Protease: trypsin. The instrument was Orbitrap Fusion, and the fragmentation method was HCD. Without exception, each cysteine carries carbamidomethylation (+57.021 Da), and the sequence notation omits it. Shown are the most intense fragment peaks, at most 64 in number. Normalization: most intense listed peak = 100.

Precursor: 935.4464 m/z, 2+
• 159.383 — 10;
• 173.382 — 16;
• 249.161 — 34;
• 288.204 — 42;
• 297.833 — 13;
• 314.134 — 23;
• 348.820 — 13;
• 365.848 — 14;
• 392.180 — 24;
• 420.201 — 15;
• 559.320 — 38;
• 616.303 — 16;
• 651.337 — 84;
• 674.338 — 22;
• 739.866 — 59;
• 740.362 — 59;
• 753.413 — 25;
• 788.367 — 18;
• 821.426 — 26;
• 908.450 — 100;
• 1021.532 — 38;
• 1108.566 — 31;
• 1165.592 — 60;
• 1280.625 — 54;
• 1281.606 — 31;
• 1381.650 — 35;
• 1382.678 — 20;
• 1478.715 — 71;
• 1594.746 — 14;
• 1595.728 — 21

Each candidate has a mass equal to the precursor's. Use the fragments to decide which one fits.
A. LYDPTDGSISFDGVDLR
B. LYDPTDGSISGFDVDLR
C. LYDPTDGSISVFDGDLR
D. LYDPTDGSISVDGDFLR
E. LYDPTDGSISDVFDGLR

Answer: A
b and y ions matched to peaks: 13 for A, 11 for B, 11 for C, 11 for D and 11 for E.

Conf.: almost certain, 99%
Fragment assignments: 908.45 y8 | 1478.72 y14 | 1165.59 y11 | 740.36 y14(2+)+i | 739.87 y14(2+) | 1280.63 y12 | 288.20 y2 | 559.32 y5 | 1021.53 y9 | 1381.65 y13 | 249.16 a2 | 1108.57 y10 | 821.43 y7 | 392.18 b3 | 314.13 int DPT | 674.34 y6 | 788.37 y15-H2O(2+)